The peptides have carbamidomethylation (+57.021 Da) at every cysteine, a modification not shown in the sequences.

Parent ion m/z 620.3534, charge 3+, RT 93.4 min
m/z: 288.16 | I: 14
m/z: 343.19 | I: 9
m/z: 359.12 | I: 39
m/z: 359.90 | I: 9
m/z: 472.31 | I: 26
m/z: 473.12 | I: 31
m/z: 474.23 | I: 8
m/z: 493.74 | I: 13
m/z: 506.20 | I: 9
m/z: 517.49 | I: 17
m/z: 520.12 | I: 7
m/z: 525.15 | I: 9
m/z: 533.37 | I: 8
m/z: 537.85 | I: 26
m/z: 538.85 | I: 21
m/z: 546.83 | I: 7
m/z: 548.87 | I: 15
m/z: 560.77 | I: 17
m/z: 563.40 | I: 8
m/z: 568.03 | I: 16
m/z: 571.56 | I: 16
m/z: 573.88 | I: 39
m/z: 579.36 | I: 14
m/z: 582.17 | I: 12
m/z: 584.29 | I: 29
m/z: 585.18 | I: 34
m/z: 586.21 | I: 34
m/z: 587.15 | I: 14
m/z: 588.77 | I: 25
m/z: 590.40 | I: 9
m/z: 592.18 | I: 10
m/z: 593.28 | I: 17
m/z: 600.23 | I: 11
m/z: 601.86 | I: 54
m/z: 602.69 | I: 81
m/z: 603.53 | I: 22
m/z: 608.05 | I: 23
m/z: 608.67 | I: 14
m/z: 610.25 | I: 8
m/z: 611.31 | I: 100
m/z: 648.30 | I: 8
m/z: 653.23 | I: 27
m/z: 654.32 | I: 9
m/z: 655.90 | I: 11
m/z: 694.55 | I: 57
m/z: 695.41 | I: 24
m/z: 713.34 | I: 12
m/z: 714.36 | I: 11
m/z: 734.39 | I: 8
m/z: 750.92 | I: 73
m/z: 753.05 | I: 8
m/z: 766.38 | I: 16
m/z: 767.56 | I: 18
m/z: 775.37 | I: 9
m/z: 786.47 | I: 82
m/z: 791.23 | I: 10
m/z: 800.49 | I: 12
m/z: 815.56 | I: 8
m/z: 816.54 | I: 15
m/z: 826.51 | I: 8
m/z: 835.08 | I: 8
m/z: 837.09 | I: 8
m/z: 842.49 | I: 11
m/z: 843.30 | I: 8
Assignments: [(288.16, "y2"), (359.12, "y3"), (472.31, "y4"), (585.18, "y5"), (713.34, "y6"), (826.51, "y7"), (600.23, "y10++"), (815.56, "y14++"), (343.19, "b3"), (506.20, "b4"), (517.49, "b9++"), (573.88, "b10++"), (694.55, "b12++"), (750.92, "b13++"), (786.47, "b14++")]
Proposed peptides:
1) TQIYGPIEMIQILAIR, probability 99%
Mods: none
Chemical formula: C85H143N21O23S
Monoisotopic mass: 1858.0386 Da
Cleavages seen: 10 of 15
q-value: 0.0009
Measured neutral mass: 1858.038 Da
Order not fixed by the main ion series: T1-Q2, G5-P6, I7-M9, I15-R16

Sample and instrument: Only two runs are present: one labelled as a control and one labelled 'PDSSalt', probably a salt treatment or a different sample type. Proteolysis was carried out with trypsin. Spectra were acquired by CID fragmentation. Fragment tolerance: 0.5 m/z.